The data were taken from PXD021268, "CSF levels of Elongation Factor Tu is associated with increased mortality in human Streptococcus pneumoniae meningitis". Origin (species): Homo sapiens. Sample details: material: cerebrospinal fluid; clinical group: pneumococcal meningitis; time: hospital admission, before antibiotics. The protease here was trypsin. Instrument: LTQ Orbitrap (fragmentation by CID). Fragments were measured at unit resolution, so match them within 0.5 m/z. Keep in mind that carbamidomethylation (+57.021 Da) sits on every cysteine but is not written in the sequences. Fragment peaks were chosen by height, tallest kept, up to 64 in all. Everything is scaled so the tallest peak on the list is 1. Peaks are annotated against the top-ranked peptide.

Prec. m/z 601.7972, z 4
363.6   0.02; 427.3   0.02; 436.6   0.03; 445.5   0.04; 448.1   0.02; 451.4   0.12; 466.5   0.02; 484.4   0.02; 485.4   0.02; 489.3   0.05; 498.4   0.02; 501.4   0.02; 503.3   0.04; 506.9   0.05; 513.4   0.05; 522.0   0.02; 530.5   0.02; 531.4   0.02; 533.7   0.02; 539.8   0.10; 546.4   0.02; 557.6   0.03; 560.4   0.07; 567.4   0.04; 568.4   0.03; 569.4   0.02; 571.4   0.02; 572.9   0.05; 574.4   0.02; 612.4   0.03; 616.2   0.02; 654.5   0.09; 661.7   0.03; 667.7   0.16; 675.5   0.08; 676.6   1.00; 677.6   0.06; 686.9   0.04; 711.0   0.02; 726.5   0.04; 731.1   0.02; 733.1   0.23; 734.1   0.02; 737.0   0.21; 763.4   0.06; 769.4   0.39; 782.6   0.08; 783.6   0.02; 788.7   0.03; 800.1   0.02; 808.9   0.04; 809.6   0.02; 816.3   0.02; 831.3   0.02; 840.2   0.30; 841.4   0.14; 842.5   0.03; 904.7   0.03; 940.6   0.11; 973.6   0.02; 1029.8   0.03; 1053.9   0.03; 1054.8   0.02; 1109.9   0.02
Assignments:
574.4,y5
675.5,y6 +T
788.7,y7 +I
676.6,y12++
733.1,y13++ +L
782.6,y14++ +V
840.2,y15++ +D
904.7,y16++ +E
484.4,b5
726.5,b7 +LE
940.6,b9 +DV
808.9,b15++
667.7,y12-H2O++ or b13++
Sequence: VPTADLEDVLPLAEDITNILSK with a potassium ion in place of a proton (+37.956 Da) (unlocalised)
Assignment confidence: 40%
Not ruled out: -
Observed mass: 2403.160 Da